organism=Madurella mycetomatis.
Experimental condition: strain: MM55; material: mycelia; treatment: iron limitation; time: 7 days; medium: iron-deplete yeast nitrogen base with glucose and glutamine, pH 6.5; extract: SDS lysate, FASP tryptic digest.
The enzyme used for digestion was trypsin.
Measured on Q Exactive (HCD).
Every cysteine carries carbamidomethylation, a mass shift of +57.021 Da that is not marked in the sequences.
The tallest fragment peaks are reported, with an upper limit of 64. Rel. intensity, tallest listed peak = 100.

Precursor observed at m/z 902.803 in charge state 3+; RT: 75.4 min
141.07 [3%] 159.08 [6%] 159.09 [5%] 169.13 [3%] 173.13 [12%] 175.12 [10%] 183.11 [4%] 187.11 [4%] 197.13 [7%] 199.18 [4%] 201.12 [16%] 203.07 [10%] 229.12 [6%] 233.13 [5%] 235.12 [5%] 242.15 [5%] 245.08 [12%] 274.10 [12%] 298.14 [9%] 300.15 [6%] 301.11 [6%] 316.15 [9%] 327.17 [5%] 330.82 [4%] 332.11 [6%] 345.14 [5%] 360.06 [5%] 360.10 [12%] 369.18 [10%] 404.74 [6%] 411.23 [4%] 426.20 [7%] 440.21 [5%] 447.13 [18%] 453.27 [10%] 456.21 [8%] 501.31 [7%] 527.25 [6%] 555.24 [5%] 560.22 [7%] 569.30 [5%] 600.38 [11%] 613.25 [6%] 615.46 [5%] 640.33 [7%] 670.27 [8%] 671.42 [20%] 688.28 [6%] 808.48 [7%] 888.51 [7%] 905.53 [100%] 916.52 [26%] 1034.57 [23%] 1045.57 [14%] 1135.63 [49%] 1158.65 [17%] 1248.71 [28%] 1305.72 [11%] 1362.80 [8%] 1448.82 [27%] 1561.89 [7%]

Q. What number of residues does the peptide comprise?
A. Length: 26 residues.

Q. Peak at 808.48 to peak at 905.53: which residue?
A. Spacing 97.05 -> proline (P), residue mass 97.05.

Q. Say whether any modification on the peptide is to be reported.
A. No, nothing to report.

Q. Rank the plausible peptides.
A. AGLSDEDLASADLSLLTEPHAVNIVR, near certain

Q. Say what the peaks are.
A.
y1	175.12
y4	501.31
y5	600.38
y6	671.42
y7	808.48
y7^2+	404.74
y8	905.53
y8^2+	453.27
y9	1034.57
y10	1135.63
y11	1248.71
y13	1448.82
y14	1561.89
b3	242.15
b7	688.28
y8-17	888.51
b5-18	426.20
b6-18	555.24
b7-18	670.27
int(AS-18)	141.07
int(AS)	159.08
int(SD)	203.07
int(DL)	229.12
int(PH)	235.12
int(DE)	245.08
int(SAD)	274.10
int(LSD-18)	298.14
int(DLA)	300.15
int(LSD)	316.15
int(SDE)	332.11
int(ASAD)	345.14
int(DED)	360.10
int(SDED)	447.13
Probably mixed in: TVNDAFIEPISFTVPR/2 at m/z 903.48, with b2 201.12, y8 916.52, y9 1045.57, y10 1158.65, y11 1305.72